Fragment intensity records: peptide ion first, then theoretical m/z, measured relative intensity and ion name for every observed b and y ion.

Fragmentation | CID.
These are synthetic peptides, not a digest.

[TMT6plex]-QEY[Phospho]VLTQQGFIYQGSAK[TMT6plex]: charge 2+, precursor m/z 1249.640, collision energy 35
```
358.229 ... 4 b1
376.276 ... 24 y1
447.313 ... 11 y2
487.271 ... 18 b2
534.345 ... 8 y3
571.824 ... 1 y8 2+
591.366 ... 38 y4
664.364 ... 2 y10 2+
719.425 ... 28 y5
730.301 ... 25 b3
778.917 ... 1 y12 2+
829.369 ... 45 b4
835.459 ... 1 y13 2+
882.488 ... 100 y6
884.993 ... 8 y14 2+
942.453 ... 60 b5
995.572 ... 39 y7
1006.508 ... 6 y15 2+
1043.501 ... 14 b6
1071.030 ... 3 y16 2+
1142.641 ... 64 y8
1171.560 ... 41 b7
1199.662 ... 86 y9
1299.618 ... 38 b8
1327.721 ... 37 y10
1356.640 ... 9 b9
1455.779 ... 34 y11
1503.708 ... 26 b10
1556.827 ... 41 y12
1616.792 ... 45 b11
1669.911 ... 27 y13
1768.979 ... 9 y14
1779.856 ... 19 b12
1907.914 ... 16 b13
1964.936 ... 3 b14
```

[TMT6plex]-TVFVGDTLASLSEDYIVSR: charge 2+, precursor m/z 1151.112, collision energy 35
```
331.218 ... 6 b1
361.219 ... 2 y3
430.286 ... 25 b2
474.303 ... 3 y4
577.355 ... 48 b3
620.314 ... 3 y11 2+
637.367 ... 74 y5
676.423 ... 35 b4
733.445 ... 12 b5
752.394 ... 16 y6
848.472 ... 100 b6
881.436 ... 6 y7
949.519 ... 22 b7
968.468 ... 27 y8
1062.603 ... 25 b8
1081.552 ... 15 y9
1133.640 ... 26 b9
1168.584 ... 31 y10
1220.672 ... 12 b10
1239.622 ... 37 y11
1333.756 ... 6 b11
1352.706 ... 18 y12
1420.788 ... 5 b12
1453.753 ... 93 y13
1549.831 ... 4 b13
1568.780 ... 11 y14
1625.802 ... 61 y15
1664.858 ... 34 b14
1724.870 ... 22 y16
1827.921 ... 4 b15
1871.938 ... 24 y17
1941.005 ... 4 b16
1971.007 ... 9 y18
```

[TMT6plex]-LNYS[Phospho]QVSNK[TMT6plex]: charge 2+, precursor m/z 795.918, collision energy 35
```
343.254 ... 36 b1
376.276 ... 38 y1
457.297 ... 40 b2
486.242 ... 2 y6 2+
490.319 ... 22 y2
567.773 ... 2 y7 2+
577.351 ... 100 y3
620.361 ... 45 b3
624.795 ... 1 y8 2+
676.419 ... 41 y4
787.359 ... 70 b4
804.478 ... 57 y5
915.417 ... 2 b5
971.476 ... 18 y6
1014.486 ... 45 b6
1101.518 ... 1 b7
1134.539 ... 11 y7
1215.561 ... 19 b8
1248.582 ... 12 y8
```

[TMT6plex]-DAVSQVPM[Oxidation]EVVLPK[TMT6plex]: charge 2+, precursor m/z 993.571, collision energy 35
```
345.197 ... 4 b1
376.276 ... 7 y1
416.234 ... 5 b2
473.328 ... 70 y2
515.303 ... 12 b3
586.413 ... 17 y3
602.335 ... 6 b4
685.481 ... 10 y4
730.393 ... 37 b5
784.549 ... 6 y5
785.957 ... 4 y12 2+
829.462 ... 100 b6
913.592 ... 2 y6
1073.550 ... 1 b8
1157.680 ... 47 y8
1202.592 ... 4 b9
1256.749 ... 6 y9
1301.661 ... 7 b10
1384.807 ... 2 y10
1400.729 ... 13 b11
1471.839 ... 6 y11
1513.813 ... 27 b12
1641.945 ... 2 y13
```